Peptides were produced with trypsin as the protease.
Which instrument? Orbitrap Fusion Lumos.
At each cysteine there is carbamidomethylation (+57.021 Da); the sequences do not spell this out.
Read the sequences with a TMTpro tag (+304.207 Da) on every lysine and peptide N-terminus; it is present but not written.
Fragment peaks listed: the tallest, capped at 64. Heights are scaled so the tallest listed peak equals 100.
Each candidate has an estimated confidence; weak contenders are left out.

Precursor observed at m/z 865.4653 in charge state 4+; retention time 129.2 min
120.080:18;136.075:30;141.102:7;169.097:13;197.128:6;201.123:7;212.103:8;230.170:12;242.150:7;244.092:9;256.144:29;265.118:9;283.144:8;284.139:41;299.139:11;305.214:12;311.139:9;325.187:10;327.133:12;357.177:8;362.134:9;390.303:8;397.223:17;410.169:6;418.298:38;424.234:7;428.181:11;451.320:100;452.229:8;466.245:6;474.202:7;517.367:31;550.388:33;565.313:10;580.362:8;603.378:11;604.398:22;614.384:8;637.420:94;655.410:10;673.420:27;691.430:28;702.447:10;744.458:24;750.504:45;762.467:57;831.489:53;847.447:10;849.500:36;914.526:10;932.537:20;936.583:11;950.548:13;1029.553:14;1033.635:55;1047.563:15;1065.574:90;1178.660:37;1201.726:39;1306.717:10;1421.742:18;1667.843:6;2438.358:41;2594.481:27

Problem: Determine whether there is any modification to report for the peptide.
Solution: No, none to report.

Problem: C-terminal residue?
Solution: Residue: lysine (K).

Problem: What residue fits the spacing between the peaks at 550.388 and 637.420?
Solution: gap=87.032; residue=serine (S); residue mass=87.032

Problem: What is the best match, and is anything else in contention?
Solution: IVSSASTDLQDYTYYFVPAPWLSVK (prob. 0.99)

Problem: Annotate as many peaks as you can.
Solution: 451.320 y1 | 637.420 y3 | 1065.574 b8 | 762.467 b5 | 1033.635 y6 | 831.489 b6-H2O | 750.504 y4 | 284.139 internal PW | 1201.726 y8 | 418.298 b1 | 1178.660 b9 | 849.500 b6 | 550.388 y2 | 517.367 b2 | 136.075 immonium Y | 256.144 internal PW-CO | 691.430 b4 | 673.420 b4-H2O | 744.458 b5-H2O | 604.398 b3 | 932.537 b7-H2O | 1421.742 b11 | 120.080 immonium F | 397.223 internal PWL | 1047.563 b8-H2O | 169.097 internal PA | 950.548 b7 | 327.133 internal YY | 305.214 intact tag | 428.181 internal YTY | 299.139 internal YY-CO | 936.583 y5 | 1306.717 b10 | 565.313 internal PAPWL | 244.092 internal QD | 311.139 internal YF | 265.118 internal YT | 452.229 internal PAPW | 357.177 internal DLQ | 390.303 a1 | 283.144 internal YF-CO | 141.102 internal PA-CO | 201.123 internal LS | 242.150 internal LQ | 474.202 internal YYF | 1667.843 b13-H2O | 197.128 internal VP | 410.169 internal YTY-H2O

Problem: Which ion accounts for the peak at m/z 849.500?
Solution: The peak at m/z 849.500 is the ion b6, which here means the first 6 residues (IVSSAS), charge 1+.

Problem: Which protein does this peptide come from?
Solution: AP-2 complex subunit alpha-1 (Ap2a1, P17426), residues 236 to 260.